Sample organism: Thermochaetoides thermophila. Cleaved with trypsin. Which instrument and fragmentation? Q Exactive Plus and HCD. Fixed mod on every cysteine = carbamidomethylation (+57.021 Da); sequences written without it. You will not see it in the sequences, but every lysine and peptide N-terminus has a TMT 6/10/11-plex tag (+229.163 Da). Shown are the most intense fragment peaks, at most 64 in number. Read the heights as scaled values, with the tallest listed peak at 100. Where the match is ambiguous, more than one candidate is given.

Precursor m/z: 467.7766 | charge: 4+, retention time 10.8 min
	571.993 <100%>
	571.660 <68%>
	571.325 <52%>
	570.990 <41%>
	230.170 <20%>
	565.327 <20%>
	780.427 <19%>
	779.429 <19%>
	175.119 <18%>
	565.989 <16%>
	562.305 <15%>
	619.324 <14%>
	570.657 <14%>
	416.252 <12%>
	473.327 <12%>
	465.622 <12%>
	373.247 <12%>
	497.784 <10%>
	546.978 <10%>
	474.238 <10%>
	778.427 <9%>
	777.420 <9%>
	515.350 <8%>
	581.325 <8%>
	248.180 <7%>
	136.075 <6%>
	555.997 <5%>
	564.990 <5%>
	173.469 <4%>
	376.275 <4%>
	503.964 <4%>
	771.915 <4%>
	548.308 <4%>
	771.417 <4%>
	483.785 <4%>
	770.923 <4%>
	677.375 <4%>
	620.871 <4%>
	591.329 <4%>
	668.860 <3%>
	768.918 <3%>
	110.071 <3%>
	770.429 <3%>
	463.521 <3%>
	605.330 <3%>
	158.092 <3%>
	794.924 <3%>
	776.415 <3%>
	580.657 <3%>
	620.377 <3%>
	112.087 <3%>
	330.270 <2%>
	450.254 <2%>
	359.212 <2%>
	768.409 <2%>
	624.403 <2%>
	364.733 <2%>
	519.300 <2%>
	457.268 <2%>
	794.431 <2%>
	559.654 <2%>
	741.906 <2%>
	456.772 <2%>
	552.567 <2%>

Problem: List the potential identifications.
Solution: EDKYENVKR (prob. 0.99)

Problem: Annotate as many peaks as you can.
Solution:
- y1 +R, 175.119
- y4 2+ +NVK, 373.247
- y6 2+ +YE, 519.300
- y7 3+ +K, 465.622
- y8 3+ +D, 503.964
- b1 +E, 359.212
- b2 +D, 474.238
- b3 2+ +K, 416.252
- b4 2+ +Y, 497.784
- b5 2+ +E, 562.305
- b6 2+ +N, 619.324
- b7 2+ +V, 668.860
- b8 3+ +K, 565.327
- y1-NH3, 158.092
- y2-NH3, 515.350
- y4-NH3 2+, 364.733
- precursor-NH3 4+, 463.521
- imm R-NH3, 112.087
- imm Y, 136.075
- whole tag, 230.170

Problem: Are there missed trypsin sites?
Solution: The missed-cleavage count is 2, with no cut after K3 and K8.

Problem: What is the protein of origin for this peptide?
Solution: Uncharacterized protein (CTHT_0022450, G0S439, Chaetomium thermophilum), residues 238 to 246.